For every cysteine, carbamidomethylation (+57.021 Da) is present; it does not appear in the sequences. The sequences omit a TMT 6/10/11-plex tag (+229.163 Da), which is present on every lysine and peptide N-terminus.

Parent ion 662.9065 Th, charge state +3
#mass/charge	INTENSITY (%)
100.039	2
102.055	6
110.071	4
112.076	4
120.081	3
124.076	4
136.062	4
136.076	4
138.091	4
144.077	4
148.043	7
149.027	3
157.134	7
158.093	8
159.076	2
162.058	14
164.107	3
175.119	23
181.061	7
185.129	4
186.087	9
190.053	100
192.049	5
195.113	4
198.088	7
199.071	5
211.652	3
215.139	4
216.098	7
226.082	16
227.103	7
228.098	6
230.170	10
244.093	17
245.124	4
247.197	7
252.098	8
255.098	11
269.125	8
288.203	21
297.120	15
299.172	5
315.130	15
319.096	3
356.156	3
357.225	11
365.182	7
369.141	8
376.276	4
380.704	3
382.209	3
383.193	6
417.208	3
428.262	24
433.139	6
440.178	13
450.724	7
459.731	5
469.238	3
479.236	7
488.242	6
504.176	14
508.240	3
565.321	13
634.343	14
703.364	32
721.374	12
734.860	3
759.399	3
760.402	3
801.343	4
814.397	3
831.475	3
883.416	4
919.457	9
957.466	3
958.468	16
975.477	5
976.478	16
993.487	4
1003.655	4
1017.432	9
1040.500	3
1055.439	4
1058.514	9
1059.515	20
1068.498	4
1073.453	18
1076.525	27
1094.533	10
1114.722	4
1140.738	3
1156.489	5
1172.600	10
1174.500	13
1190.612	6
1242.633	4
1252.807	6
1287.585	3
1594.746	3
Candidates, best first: no peptide assigned
Precursor neutral mass: 1985.698 Da

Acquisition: Sample organism: Homo sapiens. Digestion: trypsin. Measurements were performed with Q Exactive HF-X as the instrument. Where isotope peaks gave a fragment's charge, it was converted to its singly charged m/z.